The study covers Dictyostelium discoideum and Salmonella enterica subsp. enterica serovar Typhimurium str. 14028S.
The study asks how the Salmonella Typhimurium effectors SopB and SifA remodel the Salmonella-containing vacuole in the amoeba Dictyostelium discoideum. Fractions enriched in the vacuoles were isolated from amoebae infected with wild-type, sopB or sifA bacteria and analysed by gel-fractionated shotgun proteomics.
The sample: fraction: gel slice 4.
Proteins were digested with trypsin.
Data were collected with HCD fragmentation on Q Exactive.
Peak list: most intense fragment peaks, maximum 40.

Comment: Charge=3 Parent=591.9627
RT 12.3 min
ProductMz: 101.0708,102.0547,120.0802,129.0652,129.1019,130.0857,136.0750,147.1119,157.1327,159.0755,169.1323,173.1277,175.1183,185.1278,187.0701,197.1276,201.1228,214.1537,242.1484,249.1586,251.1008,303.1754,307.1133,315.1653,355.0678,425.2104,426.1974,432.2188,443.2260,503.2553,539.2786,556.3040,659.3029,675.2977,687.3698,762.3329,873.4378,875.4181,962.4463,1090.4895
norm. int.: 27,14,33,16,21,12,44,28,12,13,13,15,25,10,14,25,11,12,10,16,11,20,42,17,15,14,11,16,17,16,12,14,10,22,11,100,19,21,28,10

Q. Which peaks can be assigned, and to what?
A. y1 +R at 175.1183, y2 +Q at 303.1754, y3 +E at 432.2188, y4 +A at 503.2553, y5 +D(+57.02) at 675.2977, y6 +S at 762.3329, y7 +I at 875.4181, y8 +S at 962.4463, y9 +Q at 1090.4895, b2 +QI at 242.1484, b4 +SN at 443.2260, b5 +L at 556.3040, b4-H2O at 425.2104, b4-NH3 at 426.1974, b5-NH3 at 539.2786, a1 at 101.0708, a2 at 214.1537, internal-IS-CO at 173.1277, internal-IS at 201.1228, internal-ISN at 315.1653, Imm-E at 102.0547

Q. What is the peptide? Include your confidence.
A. QISNLQQSISD(+57.02)AEQR
P(correct): 90%
Could also be: nothing close